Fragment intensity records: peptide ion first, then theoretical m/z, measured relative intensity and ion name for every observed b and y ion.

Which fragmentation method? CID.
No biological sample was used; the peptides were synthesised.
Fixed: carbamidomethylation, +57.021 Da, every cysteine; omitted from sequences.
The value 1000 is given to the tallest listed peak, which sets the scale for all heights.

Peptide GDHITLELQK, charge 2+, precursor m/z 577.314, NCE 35
173.0557 1 = b2
275.1714 33 = y2
310.1146 344 = b3
319.1689 1 = b6²⁺
366.2185 3 = y6²⁺
383.6901 3 = b7²⁺
388.2554 130 = y3
422.7606 3 = y7²⁺
423.1987 217 = b4
491.2900 750 = y8²⁺
504.2614 6 = b9²⁺
517.2980 133 = y4
524.2463 83 = b5
548.8035 22 = y9²⁺
630.3821 157 = y5
637.3304 76 = b6
731.4298 1000 = y6
766.3730 149 = b7
844.5139 386 = y7
879.4570 95 = b8
981.5728 8 = y8
1007.5156 102 = b9
1096.5997 1 = y9

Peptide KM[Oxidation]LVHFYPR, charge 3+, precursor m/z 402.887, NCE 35
175.1190 88 = y1
195.1145 14 = b3²⁺
218.1212 16 = y3²⁺
272.1717 376 = y2
276.1376 62 = b2
291.6554 227 = y4²⁺
313.1782 433 = b5²⁺
360.1848 292 = y5²⁺
386.7124 193 = b6²⁺
389.2217 81 = b3
409.7190 39 = y6²⁺
435.2350 487 = y3
466.2610 242 = y7²⁺
468.2440 61 = b7²⁺
488.2901 138 = b4
516.7704 30 = b8²⁺
539.7787 518 = y8²⁺
582.3035 1000 = y4
625.3490 146 = b5
719.3624 67 = y5
772.4174 6 = b6
818.4308 16 = y6
931.5148 1 = y7
935.4808 1 = b7

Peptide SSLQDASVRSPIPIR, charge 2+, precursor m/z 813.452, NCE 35
288.1554 36 = b3
288.2030 36 = y2
385.2558 96 = y3
416.2140 43 = b4
469.3007 24 = y8²⁺
498.3398 58 = y4
512.8167 24 = y9²⁺
516.2595 52 = b10²⁺
531.2409 10 = b5
548.3353 1000 = y10²⁺
564.7858 5 = b11²⁺
595.3926 94 = y5
602.2780 14 = b6
605.8488 42 = y11²⁺
621.3279 20 = b12²⁺
669.8542 21 = b13²⁺
669.8781 21 = y12²⁺
682.4246 177 = y6
689.3101 8 = b7
726.3963 39 = b14²⁺
726.4201 39 = y13²⁺
769.9361 31 = y14²⁺
838.5258 11 = y7
937.5942 11 = y8
944.4796 81 = b9
1024.6262 8 = y9
1031.5116 40 = b10
1095.6633 26 = y10
1128.5643 5 = b11
1210.6902 9 = y11
1241.6484 194 = b12
1338.7012 4 = b13
1338.7488 4 = y12
1451.7853 110 = b14
1451.8329 110 = y13

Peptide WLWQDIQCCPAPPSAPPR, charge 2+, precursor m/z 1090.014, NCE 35
369.2245 218 = y3
440.2616 53 = y4
445.2481 1 = y9²⁺
486.2500 18 = b3
525.2635 4 = y10²⁺
527.2936 12 = y5
605.2788 3 = y11²⁺
614.3085 23 = b4
624.3464 55 = y6
669.3081 2 = y12²⁺
721.3992 1000 = y7
729.3355 32 = b5
783.3636 6 = y14²⁺
792.4363 29 = y8
842.4196 73 = b6
847.3929 29 = y15²⁺
889.4890 308 = y9
940.4326 108 = y16²⁺
970.4781 60 = b7
996.9745 11 = y17²⁺
1049.5197 188 = y10
1130.5088 64 = b8
1209.5503 168 = y11
1290.5394 102 = b9
1337.6089 184 = y12
1387.5922 10 = b10
1450.6930 76 = y13
1458.6293 470 = b11
1555.6820 20 = b12
1565.7198 93 = y14
1652.7349 6 = b13
1693.7784 29 = y15
1739.7668 38 = b14
1810.8040 235 = b15
1879.8578 4 = y16
1907.8567 4 = b16

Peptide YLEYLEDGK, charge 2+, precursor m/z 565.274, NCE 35
204.1343 45 = y2
277.1547 295 = b2
281.1476 1 = y5²⁺
319.1612 59 = y3
406.1973 123 = b3
427.2005 5 = y7²⁺
448.2038 101 = y4
483.7426 10 = y8²⁺
561.2878 4 = y5
569.2606 5 = b4
682.3447 56 = b5
724.3512 364 = y6
811.3873 29 = b6
853.3938 1000 = y7
926.4142 42 = b7
966.4778 49 = y8
983.4357 5 = b8

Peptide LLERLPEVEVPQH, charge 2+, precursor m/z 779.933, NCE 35
227.1754 3 = b2
284.1353 5 = y2
356.2180 2 = b3
381.1881 316 = y3
419.2087 2 = y7²⁺
426.2529 1 = b7²⁺
467.7351 1 = y8²⁺
475.7871 3 = b8²⁺
480.2565 87 = y4
512.3191 27 = b4
524.2771 2 = y9²⁺
540.3084 10 = b9²⁺
589.8426 17 = b10²⁺
602.3276 28 = y10²⁺
609.2991 30 = y5
625.4032 57 = b5
638.3690 8 = b11²⁺
666.8489 19 = y11²⁺
702.3983 15 = b12²⁺
708.3675 39 = y6
722.4559 9 = b6
723.3910 11 = y12²⁺
837.4101 6 = y7
851.4985 81 = b7
934.4629 59 = y8
950.5670 86 = b8
1047.5470 22 = y9
1079.6095 265 = b9
1178.6780 1000 = b10
1203.6481 3 = y10
1275.7307 8 = b11
1332.6907 5 = y11
1403.7893 170 = b12

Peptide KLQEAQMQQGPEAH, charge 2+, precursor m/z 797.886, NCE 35
227.1139 108 = y2
242.1863 53 = b2
356.1565 40 = y3
370.2449 114 = b3
415.2155 9 = b7²⁺
449.1978 10 = y8²⁺
453.2092 367 = y4
479.2448 7 = b8²⁺
499.2875 181 = b4
510.2307 1000 = y5
513.2271 17 = y9²⁺
543.2740 22 = b9²⁺
548.7457 19 = y10²⁺
570.3246 232 = b5
613.2670 35 = y11²⁺
620.3112 215 = b11²⁺
638.2892 182 = y6
677.2962 187 = y12²⁺
684.8325 53 = b12²⁺
698.3832 343 = b6
720.3510 114 = b13²⁺
733.8383 363 = y13²⁺
766.3478 328 = y7
829.4236 407 = b7
897.3883 851 = y8
957.4822 578 = b8
1025.4469 295 = y9
1085.5408 857 = b9
1096.4840 762 = y10
1142.5623 415 = b10
1225.5266 463 = y11
1239.6150 40 = b11
1353.5852 139 = y12
1368.6576 458 = b12
1439.6947 873 = b13
1466.6693 113 = y13

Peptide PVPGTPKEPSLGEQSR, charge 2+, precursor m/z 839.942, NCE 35
262.1510 1 = y2
294.1812 1 = b3
351.2027 1 = b4
390.2096 8 = y3
437.2249 2 = y8²⁺
452.2504 12 = b5
519.2521 3 = y4
549.3031 2 = b6
552.3084 3 = b11²⁺
565.7936 1 = y10²⁺
576.2736 8 = y5
614.3200 65 = y11²⁺
645.3405 2 = b13²⁺
664.8439 9 = y12²⁺
677.3981 3 = b7
689.3577 5 = y6
693.3546 9 = y13²⁺
709.3698 2 = b14²⁺
741.8810 1000 = y14²⁺
752.8857 2 = b15²⁺
776.3897 26 = y7
791.4152 24 = y15²⁺
806.4407 23 = b8
873.4424 115 = y8
903.4935 1 = b9
990.5255 1 = b10
1002.4850 39 = y9
1103.6095 3 = b11
1130.5801 8 = y10
1160.6310 1 = b12
1227.6328 129 = y11
1289.6736 6 = b13
1328.6804 6 = y12
1385.7019 6 = y13
1417.7322 1 = b14
1482.7546 22 = y14
1504.7642 2 = b15
1581.8231 1 = y15

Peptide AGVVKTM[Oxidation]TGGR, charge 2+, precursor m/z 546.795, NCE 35
175.1190 178 = y1
228.1343 155 = b3
228.1525 155 = b5²⁺
232.1404 44 = y2
269.1261 73 = y5²⁺
289.1619 59 = y3
327.2027 67 = b4
352.1940 43 = b7²⁺
390.2096 132 = y4
431.2286 160 = b9²⁺
433.2317 1000 = y8²⁺
455.2976 246 = b5
459.7393 231 = b10²⁺
511.2766 670 = y10²⁺
556.3453 63 = b6
638.2927 114 = y6
703.3807 161 = b7
766.3876 64 = y7
804.4284 55 = b8
861.4499 39 = b9
865.4560 259 = y8
918.4713 191 = b10
964.5244 184 = y9

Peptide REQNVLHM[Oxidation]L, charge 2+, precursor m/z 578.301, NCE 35
279.1373 140 = y2
286.1510 38 = b2
314.1641 5 = b5²⁺
371.6995 14 = y6²⁺
414.2096 33 = b3
416.1962 239 = y3
439.2356 532 = b7²⁺
512.7533 1000 = b8²⁺
528.2525 57 = b4
529.2803 194 = y4
627.3209 242 = b5
628.3487 61 = y5
740.4050 434 = b6
742.3916 19 = y6
870.4502 13 = y7
877.4639 301 = b7
999.4928 4 = y8
1024.4993 10 = b8

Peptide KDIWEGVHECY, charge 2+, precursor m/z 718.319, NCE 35
244.1292 90 = b2
342.1118 195 = y2
354.1445 2 = y5²⁺
357.2133 97 = b3
382.6552 3 = y6²⁺
447.1765 1 = y7²⁺
471.1544 59 = y3
483.2456 56 = b8²⁺
540.2162 20 = y8²⁺
543.2925 120 = b4
547.7669 163 = b9²⁺
596.7582 13 = y9²⁺
608.2133 662 = y4
627.7822 1000 = b10²⁺
654.2717 57 = y10²⁺
672.3351 314 = b5
707.2817 44 = y5
729.3566 22 = b6
764.3032 481 = y6
828.4250 523 = b7
893.3458 229 = y7
965.4839 563 = b8
1079.4250 371 = y8
1094.5265 493 = b9
1192.5092 199 = y9
1254.5571 7 = b10
1307.5361 286 = y10

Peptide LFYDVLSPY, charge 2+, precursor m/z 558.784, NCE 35
182.0812 165 = y1
261.1598 50 = b2
279.1339 268 = y2
366.1660 700 = y3
424.2231 67 = b3
479.2500 106 = y4
539.2500 60 = b4
578.3184 40 = y5
638.3184 121 = b5
693.3454 61 = y6
751.4025 1000 = b6
838.4345 154 = b7
856.4087 38 = y7
935.4873 116 = b8
1003.4771 2 = y8